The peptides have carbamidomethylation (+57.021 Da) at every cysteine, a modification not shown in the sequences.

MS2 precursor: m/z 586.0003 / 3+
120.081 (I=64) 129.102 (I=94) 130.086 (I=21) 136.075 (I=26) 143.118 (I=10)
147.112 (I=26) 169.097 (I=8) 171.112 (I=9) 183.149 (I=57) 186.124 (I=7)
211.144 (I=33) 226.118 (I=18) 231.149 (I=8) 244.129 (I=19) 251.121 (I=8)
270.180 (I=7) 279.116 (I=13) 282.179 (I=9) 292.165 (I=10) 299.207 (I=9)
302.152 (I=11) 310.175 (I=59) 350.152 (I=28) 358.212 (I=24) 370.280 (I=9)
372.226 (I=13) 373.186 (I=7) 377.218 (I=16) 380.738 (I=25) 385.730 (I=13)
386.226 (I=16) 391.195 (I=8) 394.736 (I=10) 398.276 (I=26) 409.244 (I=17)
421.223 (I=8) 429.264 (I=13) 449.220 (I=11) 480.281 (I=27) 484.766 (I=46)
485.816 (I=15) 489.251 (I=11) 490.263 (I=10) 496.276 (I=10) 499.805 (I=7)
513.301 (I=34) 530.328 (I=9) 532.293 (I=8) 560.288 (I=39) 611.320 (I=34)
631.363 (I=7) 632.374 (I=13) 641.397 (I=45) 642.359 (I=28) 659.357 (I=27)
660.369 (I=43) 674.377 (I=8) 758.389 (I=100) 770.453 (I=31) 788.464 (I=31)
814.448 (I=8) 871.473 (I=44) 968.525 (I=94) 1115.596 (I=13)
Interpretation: KGLVDKFPLFMAVYK (secure)
Modified residues: none; Bond coverage: 14 of 14; Protein match: Glycerol-3-phosphate dehydrogenase [NAD(+)], cytoplasmic (GPD1, P21695); Precursor neutral mass: 1754.979 Da; Order taken from the database: none
Peak annotations:
* 147.112 = y1 +K
* 310.175 = y2 +Y
* 409.244 = y3 +V
* 480.281 = y4 +A
* 611.320 = y5 +M
* 758.389 = y6 +F
* 871.473 = y7 +L
* 968.525 = y8 +P
* 484.766 = y8(2+)
* 1115.596 = y9 +F
* 814.448 = y14(2+)
* 186.124 = b2 +KG
* 299.207 = b3 +L
* 398.276 = b4 +V
* 513.301 = b5 +D
* 641.397 = b6 +K
* 788.464 = b7 +F
* 394.736 = b7(2+)
* 499.805 = b9(2+) +PL
* 674.377 = b12(2+) +FMA
* 129.102 = y1-H2O
* 130.086 = y1-NH3
* 292.165 = y2-H2O
* 169.097 = b2-NH3
* 282.179 = b3-NH3
* 496.276 = b5-NH3
* 770.453 = b7-H2O
* 385.730 = b7-H2O(2+)
* 386.226 = b7-NH3(2+)
* 370.280 = a4
* 143.118 = int GL-CO
* 171.112 = int GL
* 183.149 = int PL-CO
* 211.144 = int PL
* 244.129 = int DK
* 251.121 = int FM-CO
* 270.180 = int GLV
* 279.116 = int FM
* 302.152 = int MAV
* 350.152 = int FMA
* 358.212 = int FPL
* 391.195 = int DKF
* 449.220 = int FMAV
* 489.251 = int PLFM
* 490.263 = int VDKF
* 560.288 = int PLFMA
* 659.357 = int PLFMAV
* 120.081 = F immonium
* 136.075 = Y immonium

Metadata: Material from Homo sapiens was analysed. Which fragmentation method? HCD.